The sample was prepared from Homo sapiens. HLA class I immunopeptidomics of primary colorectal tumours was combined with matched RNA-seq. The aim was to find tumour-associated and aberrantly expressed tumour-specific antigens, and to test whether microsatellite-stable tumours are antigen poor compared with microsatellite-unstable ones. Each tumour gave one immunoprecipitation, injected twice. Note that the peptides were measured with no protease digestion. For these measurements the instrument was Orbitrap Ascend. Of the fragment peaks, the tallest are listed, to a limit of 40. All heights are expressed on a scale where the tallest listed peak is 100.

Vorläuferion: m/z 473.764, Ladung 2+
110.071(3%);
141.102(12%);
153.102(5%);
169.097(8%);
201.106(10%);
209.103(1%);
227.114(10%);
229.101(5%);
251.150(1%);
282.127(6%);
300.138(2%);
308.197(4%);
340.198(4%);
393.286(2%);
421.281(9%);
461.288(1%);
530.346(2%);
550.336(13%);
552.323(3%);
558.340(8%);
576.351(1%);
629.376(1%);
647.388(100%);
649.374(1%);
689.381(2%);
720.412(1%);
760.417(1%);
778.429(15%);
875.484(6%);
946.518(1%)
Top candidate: APMPPIIHA
Confidence: very high
Molecular formula: C44H71N11O10S; Theoretical neutral mass: 945.5106 Da; Share of listed intensity explained: 92%; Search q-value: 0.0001; Protein: Splicing factor 3A subunit 1 (SF3A1, Q15459); Protein positions: 615-623; Order not fixed by the main ion series: P5-I6, H8-A9
Fragment matches: imm. H = 110.071 | a2 = 141.102 | b2 = 169.097 | internal PM-CO = 201.106 | y2-H2O = 209.103 | y2 = 227.114 | internal PM = 229.101 | internal IH = 251.150 | b3-H2O = 282.127 | b3 = 300.138 | internal PPI = 308.197 | y3 = 340.198 | internal PPII = 421.281 | internal PIIH = 461.288 | y5 = 550.336 | internal PPIIH = 558.340 | y6 = 647.388 | internal PMPPII = 649.374 | b7 = 720.412 | y7 = 778.429 | y8 = 875.484 | prec = 946.518